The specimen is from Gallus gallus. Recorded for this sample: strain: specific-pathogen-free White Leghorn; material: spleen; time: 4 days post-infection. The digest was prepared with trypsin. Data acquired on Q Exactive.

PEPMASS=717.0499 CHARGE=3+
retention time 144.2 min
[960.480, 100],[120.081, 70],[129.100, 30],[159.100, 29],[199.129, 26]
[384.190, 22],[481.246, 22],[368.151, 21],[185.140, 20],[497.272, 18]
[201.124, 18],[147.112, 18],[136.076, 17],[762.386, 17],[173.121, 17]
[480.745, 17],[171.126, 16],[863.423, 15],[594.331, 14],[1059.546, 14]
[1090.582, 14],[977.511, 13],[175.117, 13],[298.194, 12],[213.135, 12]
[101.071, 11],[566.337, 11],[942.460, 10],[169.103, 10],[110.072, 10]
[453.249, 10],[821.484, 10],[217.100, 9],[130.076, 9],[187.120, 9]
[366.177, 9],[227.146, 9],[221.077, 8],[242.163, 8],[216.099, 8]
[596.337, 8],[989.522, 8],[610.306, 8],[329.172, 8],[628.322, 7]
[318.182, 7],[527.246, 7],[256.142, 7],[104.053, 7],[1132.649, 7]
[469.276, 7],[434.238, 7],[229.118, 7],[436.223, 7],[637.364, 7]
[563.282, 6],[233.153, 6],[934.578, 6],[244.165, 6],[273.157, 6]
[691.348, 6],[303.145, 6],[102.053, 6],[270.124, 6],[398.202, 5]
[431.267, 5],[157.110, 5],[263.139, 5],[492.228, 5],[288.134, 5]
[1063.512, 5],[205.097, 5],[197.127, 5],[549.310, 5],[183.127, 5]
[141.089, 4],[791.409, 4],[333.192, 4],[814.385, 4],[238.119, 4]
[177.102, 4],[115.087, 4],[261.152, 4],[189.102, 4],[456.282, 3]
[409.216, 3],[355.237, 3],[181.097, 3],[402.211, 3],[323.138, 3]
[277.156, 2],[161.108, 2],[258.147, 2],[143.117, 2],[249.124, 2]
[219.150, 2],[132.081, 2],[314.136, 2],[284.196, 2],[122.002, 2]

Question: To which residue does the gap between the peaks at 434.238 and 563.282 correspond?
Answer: Subtraction gives 129.044, which matches the residue mass of glutamate (E) (129.043).

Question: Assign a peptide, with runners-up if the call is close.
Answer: YGFLLPASQIVPTAQETWK, probability 0.99

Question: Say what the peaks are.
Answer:
101.07,imm(Q)
120.08,imm(F)
136.08,imm(Y)
147.11,y1
318.18,internal-GFL
333.19,y2
384.19,internal-PASQ
398.20,internal-PTAQ
431.27,internal-GFLL
434.24,y3
453.25,a4
480.75,y8++
481.25,b4
497.27,internal-PASQI
527.25,internal-PTAQE
563.28,y4
566.34,a5
594.33,b5
596.34,internal-PASQIV
691.35,y5
762.39,y6
863.42,y7
942.46,y8-H2O
960.48,y8
977.51,b9
1059.55,y9
1090.58,b10

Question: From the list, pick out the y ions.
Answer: y1, y2, y3, y4, y5, y6, y7, y8 and y9.

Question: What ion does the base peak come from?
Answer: mz=960.480; ion=y8; description=the last 8 residues (PTAQETWK), charge 1+

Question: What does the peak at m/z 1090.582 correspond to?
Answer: m/z 1090.582 corresponds to b10, i.e. the first 10 residues (YGFLLPASQI), charge 1+.